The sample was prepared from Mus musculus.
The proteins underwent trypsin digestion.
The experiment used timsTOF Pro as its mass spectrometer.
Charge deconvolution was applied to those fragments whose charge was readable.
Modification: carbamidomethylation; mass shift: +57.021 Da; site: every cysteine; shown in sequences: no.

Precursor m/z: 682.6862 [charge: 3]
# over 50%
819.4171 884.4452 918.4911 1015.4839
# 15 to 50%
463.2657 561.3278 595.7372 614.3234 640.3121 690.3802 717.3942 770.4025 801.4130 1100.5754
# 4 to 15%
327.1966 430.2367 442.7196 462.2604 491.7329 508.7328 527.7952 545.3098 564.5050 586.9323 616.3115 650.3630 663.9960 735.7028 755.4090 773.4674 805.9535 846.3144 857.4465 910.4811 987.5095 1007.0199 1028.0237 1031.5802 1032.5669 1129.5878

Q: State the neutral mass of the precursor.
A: 2045.037 Da, calculated as (m/z − 1.00728) × 3.

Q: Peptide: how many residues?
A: It has 17 residues.

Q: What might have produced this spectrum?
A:
- EIREELNMIVEEVSSIR	confident

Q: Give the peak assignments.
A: y4 = 462.2604, y5 = 561.3278, y6 = 690.3802, y7 = 819.4171, y8 = 918.4911, y9 = 1031.5802, b6 = 770.4025, b7 = 884.4452, b7^2 = 442.7196, b8 = 1015.4839, b10^2 = 614.3234, y7-H2O = 801.4130

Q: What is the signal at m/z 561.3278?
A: m/z 561.3278 = y5; the last 5 residues (VSSIR), charge 1+.

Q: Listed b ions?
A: b6, b7, b8 and b10.

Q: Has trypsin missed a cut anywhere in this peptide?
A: n = 1; after R3.

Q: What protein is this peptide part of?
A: Cation channel sperm-associated protein 4 (Catsper4, Q8BVN3), residues 368 to 384.